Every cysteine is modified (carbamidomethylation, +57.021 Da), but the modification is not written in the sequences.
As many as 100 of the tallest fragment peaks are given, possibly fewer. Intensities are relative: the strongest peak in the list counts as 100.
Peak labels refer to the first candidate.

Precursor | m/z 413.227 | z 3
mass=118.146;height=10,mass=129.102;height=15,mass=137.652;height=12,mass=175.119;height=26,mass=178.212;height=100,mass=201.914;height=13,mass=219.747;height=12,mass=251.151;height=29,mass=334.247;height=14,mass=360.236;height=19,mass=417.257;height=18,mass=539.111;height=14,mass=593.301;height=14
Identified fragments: 175.12 [y1], 251.15 [b2], 417.26 [y2], 593.30 [b5]
Assignment: IHLDNLDK[GG]R [99%]
Mods: a diglycine remnant of ubiquitin on K8 | Calculated monoisotopic mass: 1236.6575 Da | Bond coverage: 4 of 8 | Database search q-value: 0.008 | Protein match: Midasin (MDN1, Q9NU22) | Location: 471-479

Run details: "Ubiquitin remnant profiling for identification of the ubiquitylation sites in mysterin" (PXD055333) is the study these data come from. This sample is of Homo sapiens origin. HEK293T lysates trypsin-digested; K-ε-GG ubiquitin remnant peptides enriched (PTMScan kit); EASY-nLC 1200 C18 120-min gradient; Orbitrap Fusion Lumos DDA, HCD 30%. Proteins were proteolysed with trypsin. Fragmentation by HCD; spectra measured on Orbitrap Fusion Lumos.